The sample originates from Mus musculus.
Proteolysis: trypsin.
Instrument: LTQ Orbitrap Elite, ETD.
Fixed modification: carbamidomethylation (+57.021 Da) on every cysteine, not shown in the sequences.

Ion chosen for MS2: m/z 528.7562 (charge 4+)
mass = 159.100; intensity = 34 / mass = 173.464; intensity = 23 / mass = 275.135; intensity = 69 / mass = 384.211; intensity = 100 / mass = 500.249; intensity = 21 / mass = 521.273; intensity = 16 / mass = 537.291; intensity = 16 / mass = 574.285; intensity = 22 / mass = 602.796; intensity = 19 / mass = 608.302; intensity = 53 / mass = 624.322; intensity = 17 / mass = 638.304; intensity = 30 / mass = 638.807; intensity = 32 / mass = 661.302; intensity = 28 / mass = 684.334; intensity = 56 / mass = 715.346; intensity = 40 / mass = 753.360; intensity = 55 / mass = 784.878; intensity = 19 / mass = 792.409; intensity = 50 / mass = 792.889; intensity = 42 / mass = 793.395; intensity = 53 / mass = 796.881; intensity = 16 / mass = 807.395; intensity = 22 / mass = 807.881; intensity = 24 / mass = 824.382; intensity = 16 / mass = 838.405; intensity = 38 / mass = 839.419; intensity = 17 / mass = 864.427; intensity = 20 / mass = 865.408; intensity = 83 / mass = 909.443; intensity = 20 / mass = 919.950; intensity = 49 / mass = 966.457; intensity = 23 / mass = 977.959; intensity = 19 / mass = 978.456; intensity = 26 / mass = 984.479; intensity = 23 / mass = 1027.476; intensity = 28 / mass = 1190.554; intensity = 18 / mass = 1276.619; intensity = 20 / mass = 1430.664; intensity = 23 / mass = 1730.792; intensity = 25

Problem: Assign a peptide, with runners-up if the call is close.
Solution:
1. EQQPSPGPAGSHMAISHQPR, 99%

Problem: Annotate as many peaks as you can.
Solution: 159.10 z1, 275.14 c2, 384.21 z3, 500.25 c4, 521.27 z4, 537.29 y4, 574.29 z10 2+, 602.80 z11 2+, 608.30 z5, 624.32 y5, 638.30 z12 2+, 638.81 z12 2+ isotope, 661.30 c13 2+, 684.33 c6, 715.35 z14 2+, 753.36 c15 2+, 792.41 z7, 796.88 c16 2+, 807.40 z16 2+, 838.41 c8, 865.41 c17 2+, 909.44 c9, 919.95 z18 2+, 966.46 c10, 977.96 c19 2+, 978.46 c19 2+ isotope, 1190.55 c12, 1276.62 z12+H

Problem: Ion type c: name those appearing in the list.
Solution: c2, c4, c6, c8, c9, c10, c12, c13, c15, c16, c17 and c19.

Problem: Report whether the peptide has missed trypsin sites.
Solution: Zero.

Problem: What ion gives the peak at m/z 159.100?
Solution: The ion observed at m/z 159.100 is z1. It represents the last residue (R), charge 1+.

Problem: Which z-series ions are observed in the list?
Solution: z1, z3, z4, z5, z7, z10, z11, z12, z14, z16 and z18.